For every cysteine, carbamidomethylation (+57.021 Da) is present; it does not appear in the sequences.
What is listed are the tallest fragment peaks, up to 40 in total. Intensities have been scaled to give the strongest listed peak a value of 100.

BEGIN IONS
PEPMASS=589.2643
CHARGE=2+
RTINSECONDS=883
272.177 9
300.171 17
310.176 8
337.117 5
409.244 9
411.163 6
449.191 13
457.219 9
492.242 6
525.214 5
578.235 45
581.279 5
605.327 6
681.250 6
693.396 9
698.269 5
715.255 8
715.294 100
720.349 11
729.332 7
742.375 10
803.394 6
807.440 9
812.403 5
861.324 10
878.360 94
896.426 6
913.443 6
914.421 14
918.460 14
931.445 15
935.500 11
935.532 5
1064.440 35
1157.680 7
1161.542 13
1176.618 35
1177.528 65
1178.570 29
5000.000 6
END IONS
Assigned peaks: 715.29 (y5), 878.36 (y6), 1177.53 (prec), 578.24 (y4), 1064.44 (y7), 300.17 (b2), 449.19 (y3), 861.32 (y6-NH3), 272.18 (a2), 729.33 (b5), 698.27 (y5-NH3)
Call: LWYHENCR, 0.99
Chemical formula: C52H72N16O14S | Calculated monoisotopic mass: 1176.5135 Da | Mass error: +0.5 ppm | Matched intensity: 58% | Bond coverage: 5 of 7 | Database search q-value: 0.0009 | Measured neutral mass: 1176.514 Da | Residues the ladder does not order: N6-R8

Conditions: The sample originates from Adineta vaga. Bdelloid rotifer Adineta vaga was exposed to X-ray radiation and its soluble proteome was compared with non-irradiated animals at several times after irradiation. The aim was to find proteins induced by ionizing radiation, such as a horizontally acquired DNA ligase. Sample details: material: whole animal soluble protein extract. Proteins were subjected to digestion with trypsin. What were the spectra measured on? timsTOF Pro.